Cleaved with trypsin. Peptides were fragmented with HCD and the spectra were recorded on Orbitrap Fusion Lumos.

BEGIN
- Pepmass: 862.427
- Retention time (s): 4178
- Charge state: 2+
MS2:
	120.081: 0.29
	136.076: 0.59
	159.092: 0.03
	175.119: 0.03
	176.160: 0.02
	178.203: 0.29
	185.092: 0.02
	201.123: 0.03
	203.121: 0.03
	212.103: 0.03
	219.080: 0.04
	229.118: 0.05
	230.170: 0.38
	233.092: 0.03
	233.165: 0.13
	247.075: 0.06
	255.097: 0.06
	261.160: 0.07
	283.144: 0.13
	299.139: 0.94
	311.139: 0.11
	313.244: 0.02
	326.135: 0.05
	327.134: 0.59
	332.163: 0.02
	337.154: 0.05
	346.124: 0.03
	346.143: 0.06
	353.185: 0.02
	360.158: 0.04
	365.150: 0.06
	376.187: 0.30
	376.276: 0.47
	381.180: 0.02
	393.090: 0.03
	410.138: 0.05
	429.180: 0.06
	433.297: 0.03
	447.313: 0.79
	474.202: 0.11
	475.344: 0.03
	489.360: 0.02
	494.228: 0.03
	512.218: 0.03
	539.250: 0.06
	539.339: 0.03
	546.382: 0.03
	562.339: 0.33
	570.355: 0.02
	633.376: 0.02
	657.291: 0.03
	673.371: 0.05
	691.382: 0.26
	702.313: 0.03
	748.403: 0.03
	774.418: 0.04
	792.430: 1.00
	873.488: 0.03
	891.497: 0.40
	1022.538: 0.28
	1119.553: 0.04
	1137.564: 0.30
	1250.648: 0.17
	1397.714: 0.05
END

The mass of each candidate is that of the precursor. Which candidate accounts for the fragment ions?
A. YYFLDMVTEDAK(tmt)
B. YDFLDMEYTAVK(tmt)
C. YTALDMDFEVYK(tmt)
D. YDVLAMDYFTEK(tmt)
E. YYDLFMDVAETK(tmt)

Choice A (YYFLDMVTEDAK(tmt)).

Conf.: 99%
Matched peaks: imm F = 120.08; imm Y = 136.08; internal VT = 201.12; internal DM-CO = 219.08; internal LD = 229.12; intact tag = 230.17; internal FL-CO = 233.17; internal DM = 247.08; internal FL = 261.16; internal YF-CO = 283.14; a2+ = 299.14; internal YF = 311.14; b2+ = 327.13; internal MVT = 332.16; internal TED = 346.12; internal DMV = 346.14; internal LDM = 360.16; internal FLD = 376.19; y1+ = 376.28; y2+ = 447.31; b3+ = 474.20; internal YFLD = 539.25; y3+ = 562.34; y4-H2O+ = 673.37; y4+ = 691.38; b5+ = 702.31; y5-H2O+ = 774.42; y5+ = 792.43; y6-H2O+ = 873.49; y6+ = 891.50; y7+ = 1022.54; y8-H2O+ = 1119.55; y8+ = 1137.56; y9+ = 1250.65; y10+ = 1397.71